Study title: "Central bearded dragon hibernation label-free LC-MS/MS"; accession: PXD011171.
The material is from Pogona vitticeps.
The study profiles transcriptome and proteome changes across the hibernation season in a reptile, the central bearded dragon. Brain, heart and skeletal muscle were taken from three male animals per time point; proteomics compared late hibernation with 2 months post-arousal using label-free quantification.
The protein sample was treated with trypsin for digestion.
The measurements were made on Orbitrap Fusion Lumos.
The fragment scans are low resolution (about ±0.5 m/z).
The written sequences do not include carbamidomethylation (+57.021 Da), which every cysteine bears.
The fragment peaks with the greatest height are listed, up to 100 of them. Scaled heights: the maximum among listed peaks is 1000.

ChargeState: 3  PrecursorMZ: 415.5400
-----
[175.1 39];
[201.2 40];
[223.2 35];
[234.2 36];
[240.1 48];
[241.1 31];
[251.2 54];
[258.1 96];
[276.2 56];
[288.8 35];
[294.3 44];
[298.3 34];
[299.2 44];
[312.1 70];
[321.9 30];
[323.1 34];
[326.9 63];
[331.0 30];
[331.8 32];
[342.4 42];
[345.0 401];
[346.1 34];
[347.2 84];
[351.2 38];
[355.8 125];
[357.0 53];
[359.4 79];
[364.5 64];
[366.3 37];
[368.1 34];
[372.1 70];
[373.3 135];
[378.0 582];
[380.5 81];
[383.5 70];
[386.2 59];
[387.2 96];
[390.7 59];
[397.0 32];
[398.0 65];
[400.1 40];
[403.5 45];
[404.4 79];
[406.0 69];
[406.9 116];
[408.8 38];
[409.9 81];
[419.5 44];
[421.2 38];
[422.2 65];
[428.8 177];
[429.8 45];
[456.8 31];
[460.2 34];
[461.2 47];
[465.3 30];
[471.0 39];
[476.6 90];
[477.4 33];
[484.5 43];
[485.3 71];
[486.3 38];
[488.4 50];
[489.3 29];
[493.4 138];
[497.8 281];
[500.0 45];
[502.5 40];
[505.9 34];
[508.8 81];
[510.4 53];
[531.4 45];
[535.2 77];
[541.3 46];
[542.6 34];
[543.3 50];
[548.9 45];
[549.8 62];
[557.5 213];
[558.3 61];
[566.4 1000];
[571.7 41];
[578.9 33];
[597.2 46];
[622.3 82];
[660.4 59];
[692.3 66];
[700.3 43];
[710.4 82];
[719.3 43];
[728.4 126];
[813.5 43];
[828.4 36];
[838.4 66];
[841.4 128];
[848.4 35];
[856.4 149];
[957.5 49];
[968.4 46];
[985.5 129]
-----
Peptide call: LHRSESMQEK [99%]
Chemical formula: C50H85N17O18S | Theoretical neutral mass: 1243.5979 Da | Matched intensity: 39% | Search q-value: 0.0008 | Organism: Pogona vitticeps | Observed mass: 1243.598 Da | Order not fixed by the main ion series: S4-E5, E9-K10
Fragment annotation: 276.2 [y2], 535.2 [y4], 622.3 [y5], 838.4 [y7], 497.8 [y8++], 566.4 [y9++], 378.0 [y9+++], 251.2 [b2], 710.4 [b6], 355.8 [b6++], 841.4 [b7], 258.1 [y2-H2O], 386.2 [y3-H2O], 387.2 [y3-NH3], 557.5 [y9-H2O++], 223.2 [a2], 409.9 [precursor-H2O+++]